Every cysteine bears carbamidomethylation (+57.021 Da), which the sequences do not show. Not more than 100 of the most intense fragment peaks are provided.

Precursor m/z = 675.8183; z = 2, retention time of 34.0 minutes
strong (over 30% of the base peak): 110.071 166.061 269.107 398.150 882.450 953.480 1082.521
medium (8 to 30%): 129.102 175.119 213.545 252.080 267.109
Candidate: MHEAPSVFNYR [highly likely]
Precursor mass error: +2.5 ppm | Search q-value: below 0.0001
Matched peaks: 110.071 is H immonium | 175.119 is y1 | 267.109 is int. HE | 269.107 is b2 | 398.150 is b3 | 882.450 is y7 | 953.480 is y8 | 1082.521 is y9

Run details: The sample was prepared from Microbacterium sp. The study examines the proteome of Microbacterium sp. HG3 exposed to 10 µM uranyl nitrate compared with unexposed control cultures. Samples were taken 30 min, 4 h and 24 h after exposure, and spectra were searched against a protein database derived from the strain's complete genome. Experimental condition: strain: HG3. The proteins had been digested by trypsin. The measurements were made on Q Exactive HF.